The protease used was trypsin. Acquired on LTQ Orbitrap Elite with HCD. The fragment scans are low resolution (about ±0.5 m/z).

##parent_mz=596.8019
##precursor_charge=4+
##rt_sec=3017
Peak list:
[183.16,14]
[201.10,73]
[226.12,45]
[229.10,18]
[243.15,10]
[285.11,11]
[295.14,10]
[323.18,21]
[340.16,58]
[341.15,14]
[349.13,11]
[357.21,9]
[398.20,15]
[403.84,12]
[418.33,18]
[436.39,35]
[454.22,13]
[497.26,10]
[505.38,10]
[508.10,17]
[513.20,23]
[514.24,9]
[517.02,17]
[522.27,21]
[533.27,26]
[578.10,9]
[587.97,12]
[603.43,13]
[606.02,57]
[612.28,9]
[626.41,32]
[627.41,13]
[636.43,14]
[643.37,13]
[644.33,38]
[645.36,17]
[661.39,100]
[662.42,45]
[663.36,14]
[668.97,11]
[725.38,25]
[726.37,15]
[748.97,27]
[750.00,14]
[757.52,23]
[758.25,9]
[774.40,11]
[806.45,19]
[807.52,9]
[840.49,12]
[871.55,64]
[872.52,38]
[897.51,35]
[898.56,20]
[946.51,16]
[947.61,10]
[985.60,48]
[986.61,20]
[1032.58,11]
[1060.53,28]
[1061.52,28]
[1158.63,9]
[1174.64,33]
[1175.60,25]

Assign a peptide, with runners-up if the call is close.
DIFHIVDGYNPQNPIQDGTIK (0.99)

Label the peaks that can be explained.
418.33	y4
533.27	y5
661.39	y6
774.40	y7
871.55	y8
436.39	y8^2+
985.60	y9
606.02	y11^2+
229.10	b2
513.20	b4
626.41	b5
725.38	b6
840.49	b7
897.51	b8
1060.53	b9
1174.64	b10
587.97	b10^2+
636.43	b11^2+
643.37	y6-18
644.33	y6-17
201.10	a2
1032.58	a9
514.24	b4 iso1
627.41	b5 iso1
645.36	y6-17 iso1
662.42	y6 iso1
726.37	b6 iso1
872.52	y8 iso1
898.56	b8 iso1
986.61	y9 iso1
1175.60	b10 iso1

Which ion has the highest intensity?
At m/z 661.39: y6, corresponding to the last 6 residues (QDGTIK), charge 1+.

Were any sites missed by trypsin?
No missed sites.